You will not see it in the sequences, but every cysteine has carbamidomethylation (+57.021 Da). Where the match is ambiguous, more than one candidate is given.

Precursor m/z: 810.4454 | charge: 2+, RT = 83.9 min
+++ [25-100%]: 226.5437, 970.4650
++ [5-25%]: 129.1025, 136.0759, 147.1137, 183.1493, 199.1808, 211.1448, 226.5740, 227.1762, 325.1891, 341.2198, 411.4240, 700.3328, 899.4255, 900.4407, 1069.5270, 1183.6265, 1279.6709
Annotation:
ion	m/z
y1 +K	147.1137
y5	700.3328
y7 +AQ	899.4255
y8 +A	970.4650
y9 +V	1069.5270
y11 +PL	1279.6709
b2 +LI	227.1762
b3 +N	341.2198
y1-18	129.1025
a2	199.1808
int PL-28	183.1493
int PL	211.1448
int INP	325.1891
Y immonium	136.0759
Top hit: LINPLVAAQNFEYK 50%; LLNPLVAAQNFEYK 50%
Mass alone cannot separate the I and L versions.

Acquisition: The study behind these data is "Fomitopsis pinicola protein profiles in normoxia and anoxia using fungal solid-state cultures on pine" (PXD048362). Biological source: Fomitopsis pinicola. Protein digestion was performed with trypsin. Acquisition was done on Orbitrap Exploris 480.